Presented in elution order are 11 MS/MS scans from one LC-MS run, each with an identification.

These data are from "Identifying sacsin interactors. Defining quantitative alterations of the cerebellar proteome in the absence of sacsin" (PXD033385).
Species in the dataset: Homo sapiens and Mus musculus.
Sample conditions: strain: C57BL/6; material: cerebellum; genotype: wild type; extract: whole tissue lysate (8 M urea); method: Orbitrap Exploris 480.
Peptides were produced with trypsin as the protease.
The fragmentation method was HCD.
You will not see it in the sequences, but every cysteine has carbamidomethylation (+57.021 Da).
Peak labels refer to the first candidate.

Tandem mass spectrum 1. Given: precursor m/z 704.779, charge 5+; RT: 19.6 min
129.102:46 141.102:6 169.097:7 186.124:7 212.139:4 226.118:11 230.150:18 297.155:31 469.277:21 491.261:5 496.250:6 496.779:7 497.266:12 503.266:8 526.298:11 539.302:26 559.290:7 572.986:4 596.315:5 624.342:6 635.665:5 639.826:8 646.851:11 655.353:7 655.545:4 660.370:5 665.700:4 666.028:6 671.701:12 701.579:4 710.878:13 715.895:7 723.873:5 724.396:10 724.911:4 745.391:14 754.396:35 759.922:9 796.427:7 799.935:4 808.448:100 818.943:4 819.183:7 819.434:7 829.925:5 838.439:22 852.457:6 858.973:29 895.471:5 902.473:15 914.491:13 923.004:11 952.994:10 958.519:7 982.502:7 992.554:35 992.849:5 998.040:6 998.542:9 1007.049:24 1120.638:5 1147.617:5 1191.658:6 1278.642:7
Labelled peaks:
- 469.277: y5
- 796.427: y8
- 992.554: y10
- 496.779: y10^2+
- 1120.638: y11
- 660.370: y13^2+
- 724.396: y14^2+
- 759.922: y15^2+
- 808.448: y16^2+
- 858.973: y17^2+
- 572.986: y17^3+
- 923.004: y18^2+
- 958.519: y19^2+
- 1007.049: y20^2+
- 671.701: y20^3+
- 230.150: b2
- 526.298: b5
- 852.457: b9
- 539.302: b11^2+
- 646.851: b13^2+
- 710.878: b14^2+
- 754.396: b15^2+
- 503.266: b15^3+
- 838.439: b17^2+
- 902.473: b18^2+
- 952.994: b19^2+
- 635.665: b19^3+
- 129.102: y1-H2O
- 715.895: y14-NH3^2+
- 799.935: y16-NH3^2+
- 914.491: y18-NH3^2+
- 998.040: y20-H2O^2+
- 998.542: y20-NH3^2+
- 212.139: b2-H2O
- 1147.617: b12-NH3
- 745.391: b15-H2O^2+
- 829.925: b17-NH3^2+
- 141.102: int AP-CO
- 169.097: int AP
- 226.118: int PQ
- 297.155: int PQA
- 496.250: int PAQQA
- 624.342: int PAQQAK
Peptide call: TKPQAPGTAKPSQQSPAQTPAQQAKPVAQQPGPAK, 0.99

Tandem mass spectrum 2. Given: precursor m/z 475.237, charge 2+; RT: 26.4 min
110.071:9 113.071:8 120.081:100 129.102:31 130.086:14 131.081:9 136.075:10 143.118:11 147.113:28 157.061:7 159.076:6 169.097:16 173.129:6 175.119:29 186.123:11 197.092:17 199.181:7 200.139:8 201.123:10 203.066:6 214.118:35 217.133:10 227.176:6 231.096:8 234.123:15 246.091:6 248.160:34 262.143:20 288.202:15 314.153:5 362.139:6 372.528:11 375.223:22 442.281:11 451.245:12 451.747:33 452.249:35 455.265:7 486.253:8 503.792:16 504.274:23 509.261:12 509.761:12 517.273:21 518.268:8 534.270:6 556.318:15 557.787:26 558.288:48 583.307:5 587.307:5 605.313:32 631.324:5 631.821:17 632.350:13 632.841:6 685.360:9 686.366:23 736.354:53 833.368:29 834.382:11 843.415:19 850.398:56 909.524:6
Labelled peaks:
- 147.113: y1
- 262.143: y2
- 375.223: y3
- 605.313: y5
- 736.354: y6
- 850.398: y7
- 214.118: b2
- 129.102: y1-H2O
- 130.086: y1-NH3
- 486.253: y4-H2O
- 587.307: y5-H2O
- 833.368: y7-NH3
- 197.092: b2-NH3
- 186.123: a2
- 362.139: int MTE
Peptide call: VNMTELDK, 0.99

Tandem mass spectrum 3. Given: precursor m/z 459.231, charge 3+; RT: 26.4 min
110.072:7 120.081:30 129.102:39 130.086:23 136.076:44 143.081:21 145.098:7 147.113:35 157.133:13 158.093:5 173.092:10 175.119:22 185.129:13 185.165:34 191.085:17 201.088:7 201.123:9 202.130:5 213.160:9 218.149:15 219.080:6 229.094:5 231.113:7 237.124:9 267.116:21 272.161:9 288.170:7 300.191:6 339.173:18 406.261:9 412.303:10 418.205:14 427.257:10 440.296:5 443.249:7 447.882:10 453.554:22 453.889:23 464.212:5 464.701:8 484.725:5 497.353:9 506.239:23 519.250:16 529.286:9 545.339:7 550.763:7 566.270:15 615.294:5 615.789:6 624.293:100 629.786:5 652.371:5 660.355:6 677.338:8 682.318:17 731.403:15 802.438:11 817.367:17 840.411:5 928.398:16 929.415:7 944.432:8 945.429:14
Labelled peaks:
- 175.119: y1
- 418.205: y3
- 519.250: y4
- 682.318: y5
- 550.763: y8^2+
- 624.293: y9^2+
- 158.093: y1-NH3
- 615.294: y9-H2O^2+
- 615.789: y9-NH3^2+
- 677.338: b5-NH3
- 339.173: b5-NH3^2+
- 840.411: b6-NH3
- 453.554: precursor-NH3^3+
- 566.270: int FRFD
- 120.081: imm F
- 136.076: imm Y
- 453.889: precursor-NH3^3+ isotope
Peptide call: KFRFDYTNER, 0.99

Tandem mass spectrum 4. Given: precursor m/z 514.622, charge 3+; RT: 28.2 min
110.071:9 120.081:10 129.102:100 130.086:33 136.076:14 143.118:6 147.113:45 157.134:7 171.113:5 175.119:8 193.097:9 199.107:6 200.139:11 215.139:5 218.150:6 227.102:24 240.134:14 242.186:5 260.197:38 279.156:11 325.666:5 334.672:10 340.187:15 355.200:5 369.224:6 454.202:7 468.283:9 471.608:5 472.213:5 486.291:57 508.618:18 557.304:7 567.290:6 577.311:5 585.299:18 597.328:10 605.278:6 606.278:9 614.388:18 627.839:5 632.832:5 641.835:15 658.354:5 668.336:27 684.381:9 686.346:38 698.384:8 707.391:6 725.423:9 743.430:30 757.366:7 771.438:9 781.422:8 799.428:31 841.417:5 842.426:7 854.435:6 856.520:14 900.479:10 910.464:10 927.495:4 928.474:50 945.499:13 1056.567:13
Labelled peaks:
- 147.113: y1
- 260.197: y2
- 486.291: y4
- 614.388: y5
- 743.430: y6
- 856.520: y7
- 471.608: y12^3+
- 472.213: b4
- 585.299: b5
- 686.346: b6
- 799.428: b7
- 928.474: b8
- 1056.567: b9
- 577.311: b10^2+
- 641.835: b11^2+
- 698.384: b12^2+
- 129.102: y1-H2O
- 130.086: y1-NH3
- 242.186: y2-H2O
- 468.283: y4-H2O
- 725.423: y6-H2O
- 454.202: b4-H2O
- 567.290: b5-H2O
- 668.336: b6-H2O
- 334.672: b6-H2O^2+
- 781.422: b7-H2O
- 910.464: b8-H2O
- 632.832: b11-H2O^2+
- 557.304: a5
- 658.354: a6
- 771.438: a7
- 900.479: a8
- 508.618: precursor-H2O^3+
- 199.107: int PE-CO
- 215.139: int LT
- 227.102: int PE
- 340.187: int PEL
- 355.200: int EKP
Peptide call: EGRELTLEKPELK, 0.99

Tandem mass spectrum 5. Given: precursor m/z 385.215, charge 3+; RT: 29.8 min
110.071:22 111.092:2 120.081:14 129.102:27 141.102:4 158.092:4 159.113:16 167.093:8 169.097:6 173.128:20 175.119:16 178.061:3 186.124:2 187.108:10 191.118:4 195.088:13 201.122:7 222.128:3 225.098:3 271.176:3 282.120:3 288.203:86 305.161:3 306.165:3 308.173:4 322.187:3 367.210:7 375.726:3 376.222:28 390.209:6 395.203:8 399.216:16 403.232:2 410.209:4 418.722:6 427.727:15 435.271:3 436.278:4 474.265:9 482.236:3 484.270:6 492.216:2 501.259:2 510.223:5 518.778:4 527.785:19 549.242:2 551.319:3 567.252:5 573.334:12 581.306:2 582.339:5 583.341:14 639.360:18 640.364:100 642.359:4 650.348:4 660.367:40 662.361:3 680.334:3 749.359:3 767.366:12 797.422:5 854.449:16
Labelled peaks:
- 175.119: y1
- 288.203: y2
- 403.232: y3
- 474.265: y4
- 573.334: y5
- 660.367: y6
- 797.422: y7
- 399.216: y7^2+
- 854.449: y8
- 427.727: y8^2+
- 484.270: y9^2+
- 527.785: y10^2+
- 187.108: b2
- 581.306: b6
- 158.092: y1-NH3
- 271.176: y2-NH3
- 642.359: y6-H2O
- 390.209: y7-H2O^2+
- 418.722: y8-H2O^2+
- 518.778: y10-H2O^2+
- 169.097: b2-H2O
- 662.361: b7-H2O
- 159.113: a2
- 167.093: int GH-CO
- 173.128: int SL-CO
- 195.088: int GH
- 201.122: int SL
- 225.098: int HS
- 282.120: int GHS
- 308.173: int LGH
- 395.203: int SLGH
- 110.071: imm H
Peptide call: VSLGHSVADLR, 0.99

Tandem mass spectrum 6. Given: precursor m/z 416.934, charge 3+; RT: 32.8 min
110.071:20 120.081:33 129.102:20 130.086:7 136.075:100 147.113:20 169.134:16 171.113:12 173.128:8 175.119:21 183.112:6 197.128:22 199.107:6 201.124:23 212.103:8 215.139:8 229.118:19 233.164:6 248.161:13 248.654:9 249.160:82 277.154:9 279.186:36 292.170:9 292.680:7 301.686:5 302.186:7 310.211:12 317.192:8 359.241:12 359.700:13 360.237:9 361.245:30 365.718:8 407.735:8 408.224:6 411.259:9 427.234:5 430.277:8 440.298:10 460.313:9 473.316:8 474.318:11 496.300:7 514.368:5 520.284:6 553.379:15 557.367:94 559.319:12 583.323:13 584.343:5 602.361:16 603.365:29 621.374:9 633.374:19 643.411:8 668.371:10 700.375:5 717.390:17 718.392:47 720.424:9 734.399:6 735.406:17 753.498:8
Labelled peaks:
- 175.119: y1
- 359.241: y3
- 496.300: y4
- 248.654: y4^2+
- 583.323: y5
- 292.170: y5^2+
- 440.298: b4
- 553.379: b5
- 753.498: b7
- 411.259: precursor-NH3^3+
- 110.071: imm H
Peptide call: ARVLLLSHLAR, 0.90

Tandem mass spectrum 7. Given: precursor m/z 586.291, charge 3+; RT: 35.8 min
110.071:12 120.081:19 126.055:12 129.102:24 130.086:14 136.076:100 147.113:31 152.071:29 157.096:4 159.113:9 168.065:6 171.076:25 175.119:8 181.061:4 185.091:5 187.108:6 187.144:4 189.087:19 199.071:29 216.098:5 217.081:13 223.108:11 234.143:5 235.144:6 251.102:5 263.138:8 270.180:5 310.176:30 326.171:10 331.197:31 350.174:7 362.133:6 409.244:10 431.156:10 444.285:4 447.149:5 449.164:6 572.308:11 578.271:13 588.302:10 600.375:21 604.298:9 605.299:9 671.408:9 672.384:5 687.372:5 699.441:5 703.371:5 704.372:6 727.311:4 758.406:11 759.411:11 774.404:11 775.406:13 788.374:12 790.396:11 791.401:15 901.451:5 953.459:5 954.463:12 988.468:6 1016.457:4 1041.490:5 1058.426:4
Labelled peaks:
- 147.113: y1
- 234.143: y2
- 331.197: y3
- 444.285: y4
- 600.375: y6
- 699.441: y7
- 727.311: b7
- 1058.426: b10
- 129.102: y1-H2O
- 130.086: y1-NH3
- 157.096: y3-H2O^2+
Peptide call: QVTPDGESDEVGVIPSK, 0.90

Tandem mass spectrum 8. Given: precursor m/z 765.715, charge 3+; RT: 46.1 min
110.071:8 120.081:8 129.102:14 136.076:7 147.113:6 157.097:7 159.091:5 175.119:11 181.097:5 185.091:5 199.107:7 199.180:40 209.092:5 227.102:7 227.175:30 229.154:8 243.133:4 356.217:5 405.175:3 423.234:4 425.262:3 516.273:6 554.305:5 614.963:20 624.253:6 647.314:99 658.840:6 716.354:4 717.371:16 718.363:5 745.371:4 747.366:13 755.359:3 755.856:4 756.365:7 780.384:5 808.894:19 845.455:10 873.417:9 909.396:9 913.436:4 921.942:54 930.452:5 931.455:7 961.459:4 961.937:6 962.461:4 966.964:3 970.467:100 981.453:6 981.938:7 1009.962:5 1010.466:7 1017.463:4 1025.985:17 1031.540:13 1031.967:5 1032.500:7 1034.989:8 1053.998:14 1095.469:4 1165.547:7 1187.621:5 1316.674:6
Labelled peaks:
- 175.119: y1
- 425.262: y3
- 554.305: y4
- 717.371: y5
- 845.455: y6
- 423.234: y6^2+
- 1031.540: y7
- 516.273: y7^2+
- 1187.621: y9
- 1316.674: y10
- 658.840: y10^2+
- 716.354: y11^2+
- 780.384: y12^2+
- 808.894: y13^2+
- 873.417: y14^2+
- 921.942: y15^2+
- 970.467: y16^2+
- 647.314: y16^3+
- 1034.989: y17^2+
- 227.175: b2
- 356.217: b3
- 913.436: y15-NH3^2+
- 1025.985: y17-H2O^2+
- 961.459: b9-H2O
- 199.180: a2
- 129.102: int GV-CO
- 157.097: int GV
- 199.107: int EP-CO
- 209.092: int EP-H2O
- 227.102: int EP
- 243.133: int LE
- 110.071: imm H
- 136.076: imm Y
- 159.091: imm W
- 962.461: b9-H2O isotope
Peptide call: ILEPPEGQDEGVWKYEHLR, 0.99

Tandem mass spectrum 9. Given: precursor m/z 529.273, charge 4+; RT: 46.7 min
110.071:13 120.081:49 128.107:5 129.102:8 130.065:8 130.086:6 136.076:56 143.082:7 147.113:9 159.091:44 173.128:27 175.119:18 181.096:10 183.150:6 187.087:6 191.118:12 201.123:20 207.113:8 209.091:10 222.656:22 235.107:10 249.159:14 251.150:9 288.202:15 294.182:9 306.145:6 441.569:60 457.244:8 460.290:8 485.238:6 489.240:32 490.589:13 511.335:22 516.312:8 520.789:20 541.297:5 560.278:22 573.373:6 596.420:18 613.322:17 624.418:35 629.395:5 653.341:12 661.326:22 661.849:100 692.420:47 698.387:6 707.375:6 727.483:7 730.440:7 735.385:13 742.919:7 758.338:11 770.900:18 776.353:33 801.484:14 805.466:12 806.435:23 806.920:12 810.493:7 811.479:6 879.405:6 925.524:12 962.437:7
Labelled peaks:
- 175.119: y1
- 222.656: y3^2+
- 541.297: y9^2+
- 613.322: y11^2+
- 661.849: y12^2+
- 441.569: y12^3+
- 735.385: y13^2+
- 490.589: y13^3+
- 770.900: y14^2+
- 653.341: y12-NH3^2+
- 209.091: b2-H2O
- 485.238: b4-H2O
- 143.082: int AA
- 207.113: int YA-CO
- 235.107: int YA
- 251.150: int HL
- 306.145: int YAA
- 110.071: imm H
- 120.081: imm F
- 136.076: imm Y
Peptide call: EPLYAAFPGSHLTNGDLRR, 0.90

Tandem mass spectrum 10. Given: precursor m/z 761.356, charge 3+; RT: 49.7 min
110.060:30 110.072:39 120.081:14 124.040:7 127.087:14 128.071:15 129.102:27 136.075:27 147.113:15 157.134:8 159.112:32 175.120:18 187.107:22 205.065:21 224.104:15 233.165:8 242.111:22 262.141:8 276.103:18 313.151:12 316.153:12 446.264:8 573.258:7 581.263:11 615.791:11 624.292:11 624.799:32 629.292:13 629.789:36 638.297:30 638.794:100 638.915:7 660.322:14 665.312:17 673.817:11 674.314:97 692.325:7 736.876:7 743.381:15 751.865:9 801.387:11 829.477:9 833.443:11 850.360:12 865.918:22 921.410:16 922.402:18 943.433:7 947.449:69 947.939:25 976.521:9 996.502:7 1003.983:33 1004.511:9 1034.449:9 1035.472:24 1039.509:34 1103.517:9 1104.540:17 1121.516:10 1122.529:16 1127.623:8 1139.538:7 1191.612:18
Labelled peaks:
- 175.120: y1
- 736.876: y12^2+
- 801.387: y13^2+
- 865.918: y14^2+
- 947.449: y15^2+
- 1003.983: y16^2+
- 1039.509: y17^2+
- 205.065: b2
- 276.103: b3
- 136.075: imm Y
Peptide call: GM[Oxidation]ALYEEEQVERIGDIEER, 0.90

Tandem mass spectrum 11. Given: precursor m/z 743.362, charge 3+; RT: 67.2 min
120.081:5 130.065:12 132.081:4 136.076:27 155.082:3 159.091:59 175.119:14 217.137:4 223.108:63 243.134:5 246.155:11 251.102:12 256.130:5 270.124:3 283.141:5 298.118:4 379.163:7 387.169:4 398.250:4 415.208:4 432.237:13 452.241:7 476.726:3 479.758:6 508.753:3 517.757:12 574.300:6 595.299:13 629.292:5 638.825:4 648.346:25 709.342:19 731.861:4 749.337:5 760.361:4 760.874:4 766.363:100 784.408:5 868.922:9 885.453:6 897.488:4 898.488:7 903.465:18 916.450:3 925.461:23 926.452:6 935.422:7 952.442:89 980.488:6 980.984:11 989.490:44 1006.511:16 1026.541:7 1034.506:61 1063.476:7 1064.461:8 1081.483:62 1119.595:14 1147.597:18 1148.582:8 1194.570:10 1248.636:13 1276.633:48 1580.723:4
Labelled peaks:
- 175.119: y1
- 246.155: y2
- 432.237: y3
- 595.299: y4
- 709.342: y5
- 766.363: y6
- 952.442: y7
- 476.726: y7^2+
- 1081.483: y8
- 1194.570: y9
- 1580.723: y13
- 868.922: y14^2+
- 925.461: y15^2+
- 989.490: y16^2+
- 251.102: b2
- 379.163: b3
- 648.346: b5
- 903.465: b8
- 452.241: b8^2+
- 1034.506: b9
- 517.757: b9^2+
- 1147.597: b10
- 574.300: b10^2+
- 1276.633: b11
- 638.825: b11^2+
- 731.861: b12^2+
- 415.208: y3-NH3
- 749.337: y6-NH3
- 935.422: y7-NH3
- 1063.476: y8-H2O
- 1064.461: y8-NH3
- 916.450: y15-H2O^2+
- 980.488: y16-H2O^2+
- 980.984: y16-NH3^2+
- 784.408: b7-H2O
- 885.453: b8-H2O
- 508.753: b9-H2O^2+
- 223.108: a2
- 1006.511: a9
- 1119.595: a10
- 1248.636: a11
- 155.082: int PG
- 243.134: int IE
- 256.130: int PGT
- 387.169: int PGTM
- 398.250: int QLR
- 629.292: int PGTMIE
- 136.076: imm Y
- 159.091: imm W
Peptide call: SYQLRPGTMIEWGNYWAR, 0.99